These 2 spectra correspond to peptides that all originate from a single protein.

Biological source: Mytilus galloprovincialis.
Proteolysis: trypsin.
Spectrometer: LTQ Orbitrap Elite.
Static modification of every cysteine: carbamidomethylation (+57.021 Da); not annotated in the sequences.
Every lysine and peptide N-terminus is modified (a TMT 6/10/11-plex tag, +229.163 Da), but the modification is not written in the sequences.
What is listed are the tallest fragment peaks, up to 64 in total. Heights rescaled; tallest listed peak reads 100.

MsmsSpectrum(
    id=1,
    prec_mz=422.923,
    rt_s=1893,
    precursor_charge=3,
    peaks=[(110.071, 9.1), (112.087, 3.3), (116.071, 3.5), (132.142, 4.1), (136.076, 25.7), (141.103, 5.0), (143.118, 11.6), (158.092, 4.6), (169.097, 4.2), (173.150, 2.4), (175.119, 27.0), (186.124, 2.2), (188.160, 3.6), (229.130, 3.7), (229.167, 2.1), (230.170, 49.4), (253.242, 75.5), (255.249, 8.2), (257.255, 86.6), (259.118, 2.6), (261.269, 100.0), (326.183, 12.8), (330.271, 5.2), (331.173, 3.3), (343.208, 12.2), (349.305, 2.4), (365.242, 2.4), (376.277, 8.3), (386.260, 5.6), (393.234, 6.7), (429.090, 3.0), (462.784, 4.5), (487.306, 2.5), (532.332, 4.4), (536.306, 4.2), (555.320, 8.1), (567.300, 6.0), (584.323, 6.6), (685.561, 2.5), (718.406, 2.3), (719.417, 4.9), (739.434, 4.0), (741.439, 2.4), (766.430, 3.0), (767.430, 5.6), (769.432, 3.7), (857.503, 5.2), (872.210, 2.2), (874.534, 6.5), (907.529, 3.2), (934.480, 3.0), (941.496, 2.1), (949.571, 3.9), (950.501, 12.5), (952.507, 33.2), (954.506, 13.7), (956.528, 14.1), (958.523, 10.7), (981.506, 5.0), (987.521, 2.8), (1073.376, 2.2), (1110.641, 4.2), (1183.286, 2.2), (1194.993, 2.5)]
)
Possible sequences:
#1 YSSKPAR, probability 0.90
Labelled peaks:
* 230.170 = cleaved tag
* 175.119 = y1
* 136.076 = immonium Y
* 326.183 = y3-NH3
* 343.208 = y3
* 393.234 = b1
* 874.534 = y6
* 567.300 = b3
* 857.503 = y6-NH3
* 158.092 = y1-NH3
* 462.784 = b4^2
* 229.130 = y2-NH3
* 112.087 = immonium R-NH3
* 907.529 = b4-NH3
* 365.242 = a1

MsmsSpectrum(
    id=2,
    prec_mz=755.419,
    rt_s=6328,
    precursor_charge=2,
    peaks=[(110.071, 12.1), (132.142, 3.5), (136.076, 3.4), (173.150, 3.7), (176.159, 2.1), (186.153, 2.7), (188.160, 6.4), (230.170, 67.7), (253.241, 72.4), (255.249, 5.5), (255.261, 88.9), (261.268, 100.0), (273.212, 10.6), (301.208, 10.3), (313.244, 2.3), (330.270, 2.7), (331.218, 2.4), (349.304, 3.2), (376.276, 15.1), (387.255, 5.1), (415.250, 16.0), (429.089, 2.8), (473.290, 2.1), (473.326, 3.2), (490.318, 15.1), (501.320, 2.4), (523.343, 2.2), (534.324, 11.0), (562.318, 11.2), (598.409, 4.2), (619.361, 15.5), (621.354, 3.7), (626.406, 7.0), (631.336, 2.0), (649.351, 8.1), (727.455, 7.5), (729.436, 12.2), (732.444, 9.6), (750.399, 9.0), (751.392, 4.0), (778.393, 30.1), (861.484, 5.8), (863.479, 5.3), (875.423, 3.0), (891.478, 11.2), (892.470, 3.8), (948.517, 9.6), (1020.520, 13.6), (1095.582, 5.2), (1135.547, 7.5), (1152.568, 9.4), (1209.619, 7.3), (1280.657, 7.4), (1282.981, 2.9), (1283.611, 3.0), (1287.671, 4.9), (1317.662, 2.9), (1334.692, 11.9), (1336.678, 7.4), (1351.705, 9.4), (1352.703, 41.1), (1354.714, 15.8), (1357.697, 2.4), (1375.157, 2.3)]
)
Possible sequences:
#1 ANFSEIENK, probability 0.99
Labelled peaks:
* 230.170 = cleaved tag
* 778.393 = b5
* 415.250 = b2
* 619.361 = y3
* 490.318 = y2
* 376.276 = y1
* 1020.520 = b7
* 891.478 = b6
* 562.318 = b3
* 534.324 = a3
* 273.212 = a1
* 301.208 = b1
* 948.517 = y6
* 732.444 = y4
* 750.399 = a5
* 649.351 = b4
* 861.484 = y5
* 863.479 = a6
* 1095.582 = y7
* 387.255 = a2
* 621.354 = a4
* 473.290 = y2-NH3
* 631.336 = b4-H2O

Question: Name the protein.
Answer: ADP-ribosylation factor GTPase-activating protein 2/3 (MGAL_10B027354, A0A8B6GV74).

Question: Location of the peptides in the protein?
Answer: ANFSEIENK (241-249), YSSKPAR (351-357).

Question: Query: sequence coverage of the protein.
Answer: Sequence coverage is 3% (16 of 541 residues).